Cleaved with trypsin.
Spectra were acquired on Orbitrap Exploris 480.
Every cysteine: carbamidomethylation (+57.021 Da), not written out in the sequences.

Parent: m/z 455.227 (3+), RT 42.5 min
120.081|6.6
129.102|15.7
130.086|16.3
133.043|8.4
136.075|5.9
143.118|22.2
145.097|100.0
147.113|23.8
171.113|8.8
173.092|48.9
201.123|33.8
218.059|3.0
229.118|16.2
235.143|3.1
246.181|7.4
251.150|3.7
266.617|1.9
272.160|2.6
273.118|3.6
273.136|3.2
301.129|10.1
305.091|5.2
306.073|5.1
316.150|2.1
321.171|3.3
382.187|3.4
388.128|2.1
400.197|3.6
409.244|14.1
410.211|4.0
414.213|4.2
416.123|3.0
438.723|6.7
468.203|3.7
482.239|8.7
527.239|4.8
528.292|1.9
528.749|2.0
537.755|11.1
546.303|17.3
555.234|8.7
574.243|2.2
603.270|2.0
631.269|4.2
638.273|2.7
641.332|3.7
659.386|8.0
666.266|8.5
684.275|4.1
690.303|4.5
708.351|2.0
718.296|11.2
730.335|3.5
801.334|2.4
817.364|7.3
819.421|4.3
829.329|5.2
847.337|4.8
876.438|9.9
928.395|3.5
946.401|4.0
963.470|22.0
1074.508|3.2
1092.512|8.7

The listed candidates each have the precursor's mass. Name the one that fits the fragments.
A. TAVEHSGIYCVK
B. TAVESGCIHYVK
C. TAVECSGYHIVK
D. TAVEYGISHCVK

Candidate B: TAVESGCIHYVK. Matched b and y ions per candidate: 7 for A, 14 for B, 8 for C and 7 for D.

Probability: 99%
Peak identities:
y(1): 147.113
y(2): 246.181
y(3): 409.244
y(4): 546.303
y(5): 659.386
y(6): 819.421
y(6)^2+: 410.211
y(7): 876.438
y(7)^2+: 438.723
y(8): 963.470
y(8)^2+: 482.239
y(9): 1092.512
b(2): 173.092
b(3): 272.160
y(1)-H2O: 129.102
y(1)-NH3: 130.086
y(4)-H2O: 528.292
y(9)-H2O: 1074.508
y(9)-H2O^2+: 537.755
a(2): 145.097
internal-AV-CO: 143.118
internal-AV: 171.113
internal-VE-CO: 201.123
internal-GC: 218.059
internal-VE: 229.118
internal-IH: 251.150
internal-HY-CO: 273.136
internal-HY: 301.129
internal-SGC: 305.091
internal-VES: 316.150
internal-HYV: 400.197
internal-IHY: 414.213
internal-GCIH: 468.203
internal-CIHY: 574.243
Imm-C(cam): 133.043
Imm-Y: 136.075